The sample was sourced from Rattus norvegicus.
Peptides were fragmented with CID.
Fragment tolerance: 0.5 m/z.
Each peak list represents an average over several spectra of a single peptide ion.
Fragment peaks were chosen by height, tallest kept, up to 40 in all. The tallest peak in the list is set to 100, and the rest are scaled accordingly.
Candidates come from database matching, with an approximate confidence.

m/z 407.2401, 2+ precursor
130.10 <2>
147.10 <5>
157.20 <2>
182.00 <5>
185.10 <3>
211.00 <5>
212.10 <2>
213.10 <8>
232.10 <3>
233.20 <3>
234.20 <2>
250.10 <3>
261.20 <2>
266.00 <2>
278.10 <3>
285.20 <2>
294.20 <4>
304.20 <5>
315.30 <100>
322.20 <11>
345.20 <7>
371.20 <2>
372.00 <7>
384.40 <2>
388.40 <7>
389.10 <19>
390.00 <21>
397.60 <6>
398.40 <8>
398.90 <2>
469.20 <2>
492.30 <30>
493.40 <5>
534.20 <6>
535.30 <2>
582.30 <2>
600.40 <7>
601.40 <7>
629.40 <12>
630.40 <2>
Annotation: 232.10 y2; 345.20 y3; 492.30 y4; 629.40 y5; 315.30 y5(2+); 185.10 b2; 322.20 b3; 469.20 b4; 582.30 b5; 304.20 b3-18; 294.20 a3; 493.40 y4 isotope; 630.40 y5 isotope
Candidate: ALHFLGR, confident, 99%
PTMs: none; Share of listed intensity explained: 57%; Backbone bonds with an ion: 4 of 6; Protein's organism: Rattus norvegicus; Stretches of unproven order: A1-L2, G6-R7